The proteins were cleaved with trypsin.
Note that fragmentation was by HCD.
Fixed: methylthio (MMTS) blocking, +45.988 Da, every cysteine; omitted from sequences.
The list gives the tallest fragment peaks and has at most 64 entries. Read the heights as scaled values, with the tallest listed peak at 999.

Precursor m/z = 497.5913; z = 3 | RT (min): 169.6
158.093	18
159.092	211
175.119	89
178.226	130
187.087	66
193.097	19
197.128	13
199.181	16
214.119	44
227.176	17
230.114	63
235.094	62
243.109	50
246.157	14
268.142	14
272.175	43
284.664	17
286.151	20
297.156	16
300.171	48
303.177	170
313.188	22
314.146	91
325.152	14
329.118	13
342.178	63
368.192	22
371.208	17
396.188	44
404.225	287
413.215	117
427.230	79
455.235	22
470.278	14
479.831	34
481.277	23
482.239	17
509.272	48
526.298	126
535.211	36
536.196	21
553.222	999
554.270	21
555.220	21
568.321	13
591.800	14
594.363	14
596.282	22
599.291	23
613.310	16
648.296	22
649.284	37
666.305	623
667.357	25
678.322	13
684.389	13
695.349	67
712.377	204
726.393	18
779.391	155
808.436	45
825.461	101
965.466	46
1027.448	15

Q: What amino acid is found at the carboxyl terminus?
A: Arginine, R.

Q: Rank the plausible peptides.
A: VNQAIWLLCTGAR 99%

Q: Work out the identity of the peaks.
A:
175.119	y1
246.157	y2
303.177	y3
404.225	y4
553.222	y5
666.305	y6
779.391	y7
965.466	y8
214.119	b2
342.178	b3
413.215	b4
526.298	b5
712.377	b6
825.461	b7
158.093	y1-NH3
286.151	y3-NH3
535.211	y5-H2O
536.196	y5-NH3
648.296	y6-H2O
649.284	y6-NH3
325.152	b3-NH3
396.188	b4-NH3
509.272	b5-NH3
695.349	b6-NH3
808.436	b7-NH3
199.181	internal LL-CO
227.176	internal LL
230.114	internal TGA
243.109	internal NQ
272.175	internal IW-CO
300.171	internal IW
313.188	internal QAI
314.146	internal NQA
371.208	internal AIW
427.230	internal NQAI
159.092	immonium W

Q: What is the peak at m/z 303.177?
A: The ion y3 gives the peak at m/z 303.177; it corresponds to the last 3 residues (GAR), charge 1+.

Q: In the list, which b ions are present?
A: b2, b3, b4, b5, b6 and b7.

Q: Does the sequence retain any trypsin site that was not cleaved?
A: Missed cleavages: none.

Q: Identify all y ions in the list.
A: y1, y2, y3, y4, y5, y6, y7 and y8.